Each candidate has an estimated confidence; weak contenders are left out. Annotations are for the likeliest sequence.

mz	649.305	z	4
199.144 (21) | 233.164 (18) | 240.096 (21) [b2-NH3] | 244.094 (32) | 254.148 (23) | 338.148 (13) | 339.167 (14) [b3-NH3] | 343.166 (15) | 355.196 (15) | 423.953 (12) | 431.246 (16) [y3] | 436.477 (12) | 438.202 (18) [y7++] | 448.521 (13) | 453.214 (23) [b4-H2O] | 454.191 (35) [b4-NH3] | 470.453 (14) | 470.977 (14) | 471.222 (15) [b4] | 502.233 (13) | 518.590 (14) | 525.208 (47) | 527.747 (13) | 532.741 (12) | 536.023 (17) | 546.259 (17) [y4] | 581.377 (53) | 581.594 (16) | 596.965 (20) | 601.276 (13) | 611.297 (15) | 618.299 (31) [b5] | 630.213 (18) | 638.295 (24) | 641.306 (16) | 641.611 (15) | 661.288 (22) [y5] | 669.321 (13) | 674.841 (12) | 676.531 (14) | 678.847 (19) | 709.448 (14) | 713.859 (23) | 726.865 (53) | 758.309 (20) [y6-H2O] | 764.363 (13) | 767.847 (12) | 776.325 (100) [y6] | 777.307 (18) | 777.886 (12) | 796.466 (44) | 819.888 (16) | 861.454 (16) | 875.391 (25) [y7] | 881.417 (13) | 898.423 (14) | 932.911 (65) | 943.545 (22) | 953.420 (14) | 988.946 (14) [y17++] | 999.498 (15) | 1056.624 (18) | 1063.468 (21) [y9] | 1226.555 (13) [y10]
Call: (+57.02)-QAVDFLSNEGHIYSTVDDDHFK, 0.25

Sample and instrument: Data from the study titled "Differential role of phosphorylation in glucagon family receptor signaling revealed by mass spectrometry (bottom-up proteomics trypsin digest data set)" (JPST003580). The sample originates from Homo sapiens. Conditions of this sample: strain: FreeStyle 293-F; material: cells; treatment: glucagon (1-29); dose: 1 µM; time: 10 min. For digestion, trypsin was used.